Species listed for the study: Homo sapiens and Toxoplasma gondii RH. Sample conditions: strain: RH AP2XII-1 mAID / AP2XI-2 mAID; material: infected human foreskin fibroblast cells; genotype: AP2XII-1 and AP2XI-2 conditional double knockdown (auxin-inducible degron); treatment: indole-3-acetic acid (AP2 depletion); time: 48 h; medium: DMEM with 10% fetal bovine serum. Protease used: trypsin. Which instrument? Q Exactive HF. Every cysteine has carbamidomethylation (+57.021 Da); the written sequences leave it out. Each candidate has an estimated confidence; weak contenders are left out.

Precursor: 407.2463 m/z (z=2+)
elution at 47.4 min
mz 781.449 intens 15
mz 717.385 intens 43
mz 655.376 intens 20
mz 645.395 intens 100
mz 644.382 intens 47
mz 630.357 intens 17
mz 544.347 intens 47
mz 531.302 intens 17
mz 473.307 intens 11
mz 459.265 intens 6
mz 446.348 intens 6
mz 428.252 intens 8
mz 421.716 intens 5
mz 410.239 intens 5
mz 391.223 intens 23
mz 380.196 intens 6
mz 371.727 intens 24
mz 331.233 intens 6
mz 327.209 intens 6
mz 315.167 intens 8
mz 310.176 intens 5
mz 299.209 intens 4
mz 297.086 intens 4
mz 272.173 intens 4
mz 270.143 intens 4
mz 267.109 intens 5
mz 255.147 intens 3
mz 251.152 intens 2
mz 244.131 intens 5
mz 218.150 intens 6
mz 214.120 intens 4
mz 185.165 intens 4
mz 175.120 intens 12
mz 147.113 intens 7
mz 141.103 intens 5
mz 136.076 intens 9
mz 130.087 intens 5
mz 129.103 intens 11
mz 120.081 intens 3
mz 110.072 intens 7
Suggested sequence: APTAAALAK
Certainty: confident
Modified residues: none; Molecular formula: C36H64N10O11; Matched intensity: 46%; Backbone bonds with an ion: 7 of 8; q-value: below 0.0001; Order not fixed by the main ion series: none
Matched peaks: y1-H2O 129.103 | y1-NH3 130.087 | a2 141.103 | y1 147.113 | internal-AAA 214.120 | y2 218.150 | internal-TAA 244.131 | b3 270.143 | internal-TAAA 315.167 | y3 331.233 | y8++ 371.727 | y5 473.307 | y6 544.347 | y7 645.395